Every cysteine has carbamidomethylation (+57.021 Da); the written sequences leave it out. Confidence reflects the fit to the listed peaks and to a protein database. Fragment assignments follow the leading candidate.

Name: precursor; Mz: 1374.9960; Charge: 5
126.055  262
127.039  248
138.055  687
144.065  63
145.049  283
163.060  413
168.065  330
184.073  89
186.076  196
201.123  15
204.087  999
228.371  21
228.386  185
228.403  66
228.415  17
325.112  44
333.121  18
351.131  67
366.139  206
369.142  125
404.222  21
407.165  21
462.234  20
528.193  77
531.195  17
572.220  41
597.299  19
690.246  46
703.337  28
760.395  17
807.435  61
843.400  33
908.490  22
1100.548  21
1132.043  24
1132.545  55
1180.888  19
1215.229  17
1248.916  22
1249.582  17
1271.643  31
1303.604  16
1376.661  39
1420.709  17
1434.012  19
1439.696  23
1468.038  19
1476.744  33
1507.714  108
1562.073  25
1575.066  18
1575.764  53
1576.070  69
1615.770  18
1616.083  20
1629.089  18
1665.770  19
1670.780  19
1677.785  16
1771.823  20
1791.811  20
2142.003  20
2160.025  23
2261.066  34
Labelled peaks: none
Sequence: no reliable match
Precursor neutral mass: 6869.944 Da

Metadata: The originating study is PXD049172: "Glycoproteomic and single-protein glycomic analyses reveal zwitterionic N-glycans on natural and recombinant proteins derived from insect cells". The study's record names Spodoptera frugiperda and Trichoplusia ni. The sample: strain: Sf9; material: whole cell lysate; medium: IPL-41 medium without additives; time: 4 days; extract: tryptic glycopeptides, IP-HILIC enriched; fraction: IP-HILIC fraction 35. Enzyme: trypsin. The mass spectrometer used for acquisition was Orbitrap Exploris 480.